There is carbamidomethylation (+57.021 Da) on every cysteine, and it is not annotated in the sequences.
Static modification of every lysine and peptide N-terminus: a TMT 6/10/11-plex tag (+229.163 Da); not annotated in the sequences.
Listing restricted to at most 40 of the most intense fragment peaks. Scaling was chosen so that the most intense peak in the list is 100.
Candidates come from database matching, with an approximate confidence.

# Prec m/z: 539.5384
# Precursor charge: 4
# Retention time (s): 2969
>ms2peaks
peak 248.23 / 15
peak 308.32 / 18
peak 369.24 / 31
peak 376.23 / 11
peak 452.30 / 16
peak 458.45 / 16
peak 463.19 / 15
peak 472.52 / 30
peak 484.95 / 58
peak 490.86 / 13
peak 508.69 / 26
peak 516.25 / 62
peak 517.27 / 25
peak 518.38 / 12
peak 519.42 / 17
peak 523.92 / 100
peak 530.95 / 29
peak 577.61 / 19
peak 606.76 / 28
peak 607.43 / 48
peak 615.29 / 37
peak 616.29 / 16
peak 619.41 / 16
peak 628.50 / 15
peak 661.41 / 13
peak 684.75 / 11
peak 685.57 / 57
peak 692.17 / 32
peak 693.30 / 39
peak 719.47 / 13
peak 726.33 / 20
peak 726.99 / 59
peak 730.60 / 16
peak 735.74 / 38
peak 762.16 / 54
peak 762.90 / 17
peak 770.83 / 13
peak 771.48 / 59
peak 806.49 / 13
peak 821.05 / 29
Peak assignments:
y3: 369.24
y4: 516.25
y5: 615.29
y5^2: 308.32
y11^2: 606.76
b5: 719.47
b6: 806.49
b7^2: 472.52
b9^2: 577.61
b11^2: 692.17
b12^2: 735.74
b13^2: 770.83
b13-H2O^2: 762.16
y4 13C: 517.27
y5 13C: 616.29
Peptide call: LATGFSHPLTQSAVM[Oxidation]GHR - 0.99
Theoretical neutral mass: 2154.1207 Da | Backbone bonds with an ion: 9 of 17 | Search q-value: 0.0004 | Protein: Cytochrome b-245 chaperone 1 (CYBC1, Q9BQA9) | Order not fixed by the main ion series: L1-F5, P8-L9, T10-Q11, G16-R18

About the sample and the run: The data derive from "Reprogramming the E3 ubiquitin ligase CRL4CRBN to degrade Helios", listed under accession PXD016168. Derived from Homo sapiens. Sample conditions: run type: fraction series; strain: Jurkat; material: cells; health: T-cell acute lymphoblastic leukemia cell line; time: 4 hours; tmt channels: vehicle (DMSO) x3, ALV1 1 µM, ALV2 1 µM; fraction: 2. Enzymatic digestion was performed using trypsin. Fragmentation: CID; instrument: Orbitrap Fusion Lumos. The fragment scans are low resolution (about ±0.5 m/z).